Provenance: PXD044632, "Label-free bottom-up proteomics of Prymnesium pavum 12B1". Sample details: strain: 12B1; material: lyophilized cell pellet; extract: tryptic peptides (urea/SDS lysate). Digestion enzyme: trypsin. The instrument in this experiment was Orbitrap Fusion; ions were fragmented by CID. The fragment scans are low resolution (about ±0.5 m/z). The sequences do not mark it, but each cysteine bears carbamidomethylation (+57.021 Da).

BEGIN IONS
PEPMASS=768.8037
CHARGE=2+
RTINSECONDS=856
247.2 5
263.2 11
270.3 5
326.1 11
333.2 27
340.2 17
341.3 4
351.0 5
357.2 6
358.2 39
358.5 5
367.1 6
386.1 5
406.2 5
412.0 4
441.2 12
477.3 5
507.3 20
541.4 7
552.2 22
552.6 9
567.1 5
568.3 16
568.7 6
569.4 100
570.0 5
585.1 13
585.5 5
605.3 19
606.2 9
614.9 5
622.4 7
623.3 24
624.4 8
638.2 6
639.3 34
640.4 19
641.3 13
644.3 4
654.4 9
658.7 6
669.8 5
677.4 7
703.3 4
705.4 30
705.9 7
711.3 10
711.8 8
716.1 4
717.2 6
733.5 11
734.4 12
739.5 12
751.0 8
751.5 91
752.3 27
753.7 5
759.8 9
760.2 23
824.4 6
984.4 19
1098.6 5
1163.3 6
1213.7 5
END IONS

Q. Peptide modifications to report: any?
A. No.

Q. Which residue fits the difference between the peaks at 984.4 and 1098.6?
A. The match is asparagine (N): gap 114.2, residue mass 114.0.

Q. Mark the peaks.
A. y(5)+ 568.3, y(6)+ 639.3, y(8)+ 824.4, y(9)+ 984.4, y(10)+ 1098.6, y(12)++ 711.3, b(10)+ 1163.3, y(3)-NH3+ 357.2, precursor-H2O++ 759.8, y(6)+ isotope 640.4

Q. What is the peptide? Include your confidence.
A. DCYNCGQAGHQAR
Reliability: 99%